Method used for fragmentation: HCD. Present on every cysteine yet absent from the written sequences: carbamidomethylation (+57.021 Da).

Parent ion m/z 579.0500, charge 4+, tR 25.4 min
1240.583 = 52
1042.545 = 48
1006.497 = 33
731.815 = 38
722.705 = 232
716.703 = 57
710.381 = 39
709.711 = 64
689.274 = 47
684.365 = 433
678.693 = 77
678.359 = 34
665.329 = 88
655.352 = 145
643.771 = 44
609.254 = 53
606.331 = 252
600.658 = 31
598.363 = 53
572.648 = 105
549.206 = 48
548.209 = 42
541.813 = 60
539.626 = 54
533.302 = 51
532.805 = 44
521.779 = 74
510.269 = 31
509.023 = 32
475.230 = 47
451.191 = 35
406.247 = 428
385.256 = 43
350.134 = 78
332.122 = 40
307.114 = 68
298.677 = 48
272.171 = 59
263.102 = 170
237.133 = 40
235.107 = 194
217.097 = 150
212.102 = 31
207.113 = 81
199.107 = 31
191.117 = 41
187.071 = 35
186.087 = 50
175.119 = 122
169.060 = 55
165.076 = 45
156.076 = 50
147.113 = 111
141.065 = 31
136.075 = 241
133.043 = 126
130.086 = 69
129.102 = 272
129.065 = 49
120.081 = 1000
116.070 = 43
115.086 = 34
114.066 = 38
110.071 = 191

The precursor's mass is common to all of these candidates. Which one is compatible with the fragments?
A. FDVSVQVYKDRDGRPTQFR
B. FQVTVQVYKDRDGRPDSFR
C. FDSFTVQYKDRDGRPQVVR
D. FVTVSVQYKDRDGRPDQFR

It is C, FDSFTVQYKDRDGRPQVVR. Ion types: b and y; matched: 4 for A, 3 for B, 12 for C and 2 for D.

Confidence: near certain
Explained peaks:
120.081 Imm-F
136.075 Imm-Y
175.119 y1
235.107 a2
263.102 b2
332.122 b3-H2O
350.134 b3
406.247 y7^2
532.805 y9-H2O^2
533.302 y9-NH3^2
539.626 y13^3
541.813 y9^2
572.648 y14^3
598.363 y5
606.331 y15^3
655.352 y16^3
684.365 y17^3
722.705 y18^3